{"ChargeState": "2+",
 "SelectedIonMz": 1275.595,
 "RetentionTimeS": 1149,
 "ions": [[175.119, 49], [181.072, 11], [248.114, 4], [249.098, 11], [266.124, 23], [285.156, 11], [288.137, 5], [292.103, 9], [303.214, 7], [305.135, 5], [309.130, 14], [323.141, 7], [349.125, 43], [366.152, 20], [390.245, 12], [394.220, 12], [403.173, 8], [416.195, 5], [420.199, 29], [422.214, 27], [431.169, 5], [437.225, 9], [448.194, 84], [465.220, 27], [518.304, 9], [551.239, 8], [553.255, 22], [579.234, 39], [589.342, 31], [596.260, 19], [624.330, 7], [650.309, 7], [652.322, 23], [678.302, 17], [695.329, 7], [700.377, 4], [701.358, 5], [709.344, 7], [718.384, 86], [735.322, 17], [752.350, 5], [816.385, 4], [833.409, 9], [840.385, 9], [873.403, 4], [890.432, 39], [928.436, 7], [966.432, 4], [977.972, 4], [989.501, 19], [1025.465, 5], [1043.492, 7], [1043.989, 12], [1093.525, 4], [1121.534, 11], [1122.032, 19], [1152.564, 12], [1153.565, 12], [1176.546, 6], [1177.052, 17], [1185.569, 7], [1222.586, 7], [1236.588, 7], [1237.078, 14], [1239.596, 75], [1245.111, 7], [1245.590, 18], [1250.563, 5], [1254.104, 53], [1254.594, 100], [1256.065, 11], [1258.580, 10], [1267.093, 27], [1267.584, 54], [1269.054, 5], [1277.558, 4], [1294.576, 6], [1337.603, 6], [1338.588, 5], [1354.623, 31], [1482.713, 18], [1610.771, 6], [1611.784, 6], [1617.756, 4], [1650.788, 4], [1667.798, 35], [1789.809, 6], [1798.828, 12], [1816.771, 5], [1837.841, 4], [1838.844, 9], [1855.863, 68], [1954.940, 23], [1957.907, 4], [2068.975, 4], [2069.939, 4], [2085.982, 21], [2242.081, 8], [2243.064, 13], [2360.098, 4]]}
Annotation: 175.119: y1+ +R, 303.214: y2+ +K, 390.245: y3+ +S, 518.304: y4+ +Q, 589.342: y5+ +A, 718.384: y6+ +E, 833.409: y7+ +D, 890.432: y8+ +G, 989.501: y9+ +V, 1152.564: y10+ +Y, 1239.596: y11+ +S, 1354.623: y12+ +D, 1482.713: y13+ +K, 1610.771: y14+ +Q, 1667.798: y15+ +G, 1798.828: y16+ +M, 1855.863: y17+ +G, 928.436: y17++, 1954.940: y18+ +V, 977.972: y18++, 2085.982: y19+ +M, 1043.492: y19++, 1121.534: y21++ +GV, 1185.569: y22++ +Q, 181.072: b1+ +[Carbamyl]-H, 309.130: b2+ +Q, 366.152: b3+ +G, 465.220: b4+ +V, 596.260: b5+ +M, 695.329: b6+ +V, 752.350: b7+ +G, 700.377: y6-H2O+, 701.358: y6-NH3+, 816.385: y7-NH3+, 873.403: y8-NH3+, 1337.603: y12-NH3+, 1837.841: y17-H2O+, 1838.844: y17-NH3+, 1176.546: y22-H2O++, 1177.052: y22-NH3++, 292.103: b2-NH3+, 349.125: b3-NH3+, 448.194: b4-NH3+, 579.234: b5-NH3+, 678.302: b6-NH3+, 735.322: b7-NH3+, 1294.576: b12-NH3+, 437.225: a4+, 285.156: internal QGV, 288.137: internal GVM, 416.195: internal QGVM, 1043.989: y19++ M+1, 1122.032: y21++ M+1, 1153.565: y10+ M+1, 1611.784: y14+ M+1
Interpretation: [Carbamyl]-HQGVMVGMGQKDSYVGDEAQSKR (confidence 99%)
Modified residues: carbamylation on the N-terminus
Calculated monoisotopic mass: 2549.1751 Da
Share of listed intensity explained: 63%
Backbone bonds with an ion: 22 of 22

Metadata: Species: Homo sapiens. The sample: material: lung tissue; clinical group: adjacent non-tumor lung; method: label-free LC-MS/MS, Q Exactive, basic reversed-phase fractionation; fraction: bRPLC fraction 11. Proteins were cut into peptides with trypsin. The experiment used HCD for fragmentation.